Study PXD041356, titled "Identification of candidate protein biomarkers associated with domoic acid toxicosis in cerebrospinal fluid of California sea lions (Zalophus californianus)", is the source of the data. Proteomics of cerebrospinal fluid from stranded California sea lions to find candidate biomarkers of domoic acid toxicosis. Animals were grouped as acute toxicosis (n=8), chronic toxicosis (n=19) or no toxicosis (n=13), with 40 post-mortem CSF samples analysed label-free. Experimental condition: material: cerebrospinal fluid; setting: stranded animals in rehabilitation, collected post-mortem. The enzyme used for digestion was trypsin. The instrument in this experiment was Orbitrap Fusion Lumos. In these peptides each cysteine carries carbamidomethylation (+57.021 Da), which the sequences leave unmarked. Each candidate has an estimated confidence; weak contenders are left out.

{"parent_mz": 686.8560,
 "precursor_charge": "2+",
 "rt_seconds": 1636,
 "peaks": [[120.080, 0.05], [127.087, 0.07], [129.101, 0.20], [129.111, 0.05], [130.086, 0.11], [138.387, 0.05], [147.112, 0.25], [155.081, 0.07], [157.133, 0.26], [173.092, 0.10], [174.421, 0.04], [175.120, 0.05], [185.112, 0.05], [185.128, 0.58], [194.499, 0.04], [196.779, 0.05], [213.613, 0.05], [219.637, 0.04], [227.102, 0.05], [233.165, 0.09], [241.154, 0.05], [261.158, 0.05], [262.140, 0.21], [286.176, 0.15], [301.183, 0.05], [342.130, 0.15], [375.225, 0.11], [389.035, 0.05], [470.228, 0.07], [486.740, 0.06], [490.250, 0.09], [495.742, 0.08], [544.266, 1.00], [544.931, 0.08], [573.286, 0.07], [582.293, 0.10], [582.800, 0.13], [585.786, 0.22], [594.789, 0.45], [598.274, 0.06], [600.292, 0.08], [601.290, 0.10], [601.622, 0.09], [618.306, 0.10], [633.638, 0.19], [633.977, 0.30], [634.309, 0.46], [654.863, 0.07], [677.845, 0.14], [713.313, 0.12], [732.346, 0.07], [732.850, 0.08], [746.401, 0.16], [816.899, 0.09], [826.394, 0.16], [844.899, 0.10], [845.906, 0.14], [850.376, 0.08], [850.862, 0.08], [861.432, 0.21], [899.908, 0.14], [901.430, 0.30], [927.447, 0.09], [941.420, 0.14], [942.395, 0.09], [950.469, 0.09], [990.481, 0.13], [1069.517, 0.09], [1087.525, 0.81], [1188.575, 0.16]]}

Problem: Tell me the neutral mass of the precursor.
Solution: Neutral mass = 2 × (m/z − 1.00728) = 1371.697 Da.

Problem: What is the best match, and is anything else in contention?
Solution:
1. LATPEDKQDIDK: 99%

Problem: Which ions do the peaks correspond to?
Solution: 147.112 y1 +K, 262.140 y2 +D, 375.225 y3 +I, 490.250 y4 +D, 618.306 y5 +Q, 746.401 y6 +K, 861.432 y7 +D, 990.481 y8 +E, 495.742 y8++, 1087.525 y9 +P, 544.266 y9++, 1188.575 y10 +T, 594.789 y10++, 185.128 b2 +LA, 286.176 b3 +T, 129.101 y1-H2O, 130.086 y1-NH3, 600.292 y5-H2O, 601.290 y5-NH3, 486.740 y8-H2O++, 1069.517 y9-H2O, 585.786 y10-H2O++, 157.133 a2, 677.845 p-H2O++, 155.081 int AT-H2O, 173.092 int AT, 227.102 int PE, 342.130 int PED, 713.313 int PEDKQD

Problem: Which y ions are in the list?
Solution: y1, y2, y3, y4, y5, y6, y7, y8, y9 and y10.

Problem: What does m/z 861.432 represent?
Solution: The ion at m/z 861.432 is y7, corresponding to the last 7 residues (DKQDIDK), charge 1+.

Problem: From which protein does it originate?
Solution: Septin (SEPTIN5, A0A6J2BQC2), residues 11 to 22.

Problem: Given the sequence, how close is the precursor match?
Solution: The error is +6.8 ppm, given a calculated m/z of 686.8514.